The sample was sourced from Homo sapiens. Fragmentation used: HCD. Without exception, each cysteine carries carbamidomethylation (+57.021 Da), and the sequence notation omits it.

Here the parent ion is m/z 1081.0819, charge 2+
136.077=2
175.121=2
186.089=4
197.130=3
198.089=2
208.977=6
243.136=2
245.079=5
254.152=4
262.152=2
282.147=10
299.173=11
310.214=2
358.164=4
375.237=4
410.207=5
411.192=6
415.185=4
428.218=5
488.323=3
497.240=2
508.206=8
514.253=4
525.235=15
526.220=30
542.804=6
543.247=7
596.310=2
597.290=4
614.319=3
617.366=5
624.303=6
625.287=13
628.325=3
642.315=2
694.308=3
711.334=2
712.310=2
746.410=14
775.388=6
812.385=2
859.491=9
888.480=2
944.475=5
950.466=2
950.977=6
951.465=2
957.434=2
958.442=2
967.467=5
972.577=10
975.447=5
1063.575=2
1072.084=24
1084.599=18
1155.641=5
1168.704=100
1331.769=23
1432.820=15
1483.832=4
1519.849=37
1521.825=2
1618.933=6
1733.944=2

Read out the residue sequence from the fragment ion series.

The precursor m/z of 1081.0819 at charge 2+ translates to a neutral mass of 2160.149 Da.

y series, read from the C-terminus, beginning at water plus a proton (19.018):
y1 175.121: +156.103 = R
y2 262.152: +87.031 = S
y3 375.237: +113.085 = L/I
y4 488.323: +113.086 = L/I
y5 617.366: +129.043 = E
y6 746.410: +129.044 = E
y7 859.491: +113.081 = L/I
y8 972.577: +113.086 = L/I
y10 1168.704: +196.127 = a gap (could be P + V, in either order)
y11 1331.769: +163.065 = Y
y12 1432.820: +101.051 = T
y13 1519.849: +87.029 = S
y14 1618.933: +99.084 = V
y15 1733.944: +115.011 = D
Taking the last y ion from MH+ leaves 427.21 = a stretch of undetermined residues

b series, reading in from the N-terminus, initial value a proton (1.007):
b2 186.089: +185.082 = a gap (could be A + N, or G + Q, in either order)
b3 299.173: +113.084 = L/I
b4 428.218: +129.045 = E
b5 543.247: +115.029 = D
b6 642.315: +99.068 = V

So far the sequence reads (185.082 Da)LEDVSTY(196.127 Da)LLEELLSR, with masses in place of the unread parts. L is written for L/I.

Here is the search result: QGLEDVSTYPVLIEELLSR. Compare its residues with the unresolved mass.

QG accounts for the 185.082 gap (calc. 185.080).
PV accounts for the 196.127 gap (calc. 196.121).
The whole peptide comes to 2160.131 Da, against 2160.149 measured.

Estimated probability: 99%
Annotation: 175.121 (y1+), 262.152 (y2+), 375.237 (y3+), 488.323 (y4+), 617.366 (y5+), 746.410 (y6+), 859.491 (y7+), 972.577 (y8+), 1168.704 (y10+), 1331.769 (y11+), 1432.820 (y12+), 1519.849 (y13+), 1618.933 (y14+), 1733.944 (y15+), 186.089 (b2+), 299.173 (b3+), 428.218 (b4+), 543.247 (b5+), 642.315 (b6+), 282.147 (b3-NH3+), 410.207 (b4-H2O+), 411.192 (b4-NH3+), 525.235 (b5-H2O+), 526.220 (b5-NH3+), 624.303 (b6-H2O+), 625.287 (b6-NH3+), 711.334 (b7-H2O+), 812.385 (b8-H2O+), 975.447 (b9-H2O+), 614.319 (a6+), 1072.084 (p-H2O++), 197.130 (internal PV), 243.136 (internal LE), 245.079 (internal ED), 310.214 (internal PVL), 358.164 (internal LED), 415.185 (internal GLED), 136.077 (Imm-Y)